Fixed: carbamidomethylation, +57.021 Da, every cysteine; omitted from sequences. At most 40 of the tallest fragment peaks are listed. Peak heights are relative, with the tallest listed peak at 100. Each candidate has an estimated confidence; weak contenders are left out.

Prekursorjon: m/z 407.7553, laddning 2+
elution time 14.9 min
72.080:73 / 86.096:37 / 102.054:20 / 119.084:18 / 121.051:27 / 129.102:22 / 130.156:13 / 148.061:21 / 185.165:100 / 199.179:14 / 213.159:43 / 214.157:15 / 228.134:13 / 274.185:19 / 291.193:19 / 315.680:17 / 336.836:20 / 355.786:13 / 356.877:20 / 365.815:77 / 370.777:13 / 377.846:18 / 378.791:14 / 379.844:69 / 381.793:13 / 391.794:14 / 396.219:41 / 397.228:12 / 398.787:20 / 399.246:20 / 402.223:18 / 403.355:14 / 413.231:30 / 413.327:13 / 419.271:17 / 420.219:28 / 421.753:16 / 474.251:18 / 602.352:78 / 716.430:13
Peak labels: {"y1": 148.061, "y4": 474.251, "y5": 602.352, "b2": 213.159, "a2": 185.165, "precursor-NH3(2+)": 399.246, "Imm-V": 72.080, "Imm-L/I": 86.096, "Imm-E": 102.054}
Matches:
- VLKVNLE (confidence 80%)
- another sequence or form (confidence 20%)

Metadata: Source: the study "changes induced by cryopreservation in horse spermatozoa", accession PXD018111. The sample was sourced from Equus caballus. The sample: material: spermatozoa; method: UHPLC-Q-TOF MS/MS, positive mode. Protein digestion was performed with trypsin. Fragmentation: CID.